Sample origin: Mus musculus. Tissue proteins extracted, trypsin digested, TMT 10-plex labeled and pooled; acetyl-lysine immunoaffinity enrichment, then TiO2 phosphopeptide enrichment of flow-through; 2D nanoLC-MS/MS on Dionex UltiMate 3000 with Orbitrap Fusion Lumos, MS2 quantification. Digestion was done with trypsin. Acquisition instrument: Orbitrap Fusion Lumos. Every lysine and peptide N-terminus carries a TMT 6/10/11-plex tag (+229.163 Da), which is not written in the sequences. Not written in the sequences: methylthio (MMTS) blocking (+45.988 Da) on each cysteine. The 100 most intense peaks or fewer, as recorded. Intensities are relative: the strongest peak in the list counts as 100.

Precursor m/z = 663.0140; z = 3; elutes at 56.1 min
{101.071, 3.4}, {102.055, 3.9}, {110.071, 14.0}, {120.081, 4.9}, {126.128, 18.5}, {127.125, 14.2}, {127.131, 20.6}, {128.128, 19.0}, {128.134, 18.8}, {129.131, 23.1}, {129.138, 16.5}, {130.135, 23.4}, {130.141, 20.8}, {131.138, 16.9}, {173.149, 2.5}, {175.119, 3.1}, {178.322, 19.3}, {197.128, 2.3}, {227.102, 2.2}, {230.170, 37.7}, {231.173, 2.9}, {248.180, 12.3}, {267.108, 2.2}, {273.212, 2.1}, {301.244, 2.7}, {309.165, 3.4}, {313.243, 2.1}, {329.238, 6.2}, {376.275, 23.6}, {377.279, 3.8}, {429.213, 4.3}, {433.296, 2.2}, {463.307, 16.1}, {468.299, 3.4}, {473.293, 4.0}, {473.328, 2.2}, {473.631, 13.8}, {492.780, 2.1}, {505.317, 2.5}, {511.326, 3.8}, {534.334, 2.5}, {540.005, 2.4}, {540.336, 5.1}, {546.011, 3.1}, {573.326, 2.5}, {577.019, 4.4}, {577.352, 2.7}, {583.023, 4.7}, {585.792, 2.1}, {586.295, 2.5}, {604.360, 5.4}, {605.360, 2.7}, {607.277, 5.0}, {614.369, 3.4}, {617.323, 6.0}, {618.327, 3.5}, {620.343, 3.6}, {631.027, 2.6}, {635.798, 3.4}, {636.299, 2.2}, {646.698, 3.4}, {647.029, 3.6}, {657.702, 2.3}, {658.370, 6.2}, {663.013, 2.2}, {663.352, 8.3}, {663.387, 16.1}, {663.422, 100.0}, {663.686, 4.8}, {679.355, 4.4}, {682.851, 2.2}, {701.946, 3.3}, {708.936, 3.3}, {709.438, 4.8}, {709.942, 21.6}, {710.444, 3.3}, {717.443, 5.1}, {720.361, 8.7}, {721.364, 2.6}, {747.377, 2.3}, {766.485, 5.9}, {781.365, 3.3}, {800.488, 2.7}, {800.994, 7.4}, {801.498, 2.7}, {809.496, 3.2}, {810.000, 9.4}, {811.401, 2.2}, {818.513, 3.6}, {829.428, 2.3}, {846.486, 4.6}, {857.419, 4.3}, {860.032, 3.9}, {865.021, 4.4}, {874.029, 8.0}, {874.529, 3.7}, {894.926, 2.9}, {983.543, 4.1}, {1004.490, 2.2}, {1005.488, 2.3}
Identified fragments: 102.06 (imm(E)), 110.07 (imm(H)), 120.08 (imm(F)), 126.13 (reporter ion), 127.13 (reporter ion), 127.13 (reporter ion), 128.13 (reporter ion), 128.13 (reporter ion), 129.13 (reporter ion), 129.14 (reporter ion), 130.14 (reporter ion), 130.14 (reporter ion), 131.14 (reporter ion), 230.17 (intact tag), 231.17 (intact tag isotope), 301.24 (a1), 329.24 (b1), 376.28 (y1), 377.28 (y1 isotope), 429.21 (b5^2+), 473.29 (y2-17), 604.36 (y3), 605.36 (y3 isotope), 607.28 (b3), 635.80 (b8^2+), 636.30 (b8^2+ isotope), 663.01 (prec^3+), 717.44 (y4), 720.36 (b4), 721.36 (b4 isotope), 829.43 (a5), 846.49 (y5), 857.42 (b5), 983.54 (y6), 1004.49 (b6), 1005.49 (b6 isotope)
Sequence: VCEIHFHEINNK (confidence 99%)
Elemental formula: C82[13C]8H141N21[15N]2O23S2
Precursor error: -1.0 ppm
Share of listed intensity explained: 47%
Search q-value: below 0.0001
Observed mass: 1986.020 Da
Stretches of unproven order: C2-E3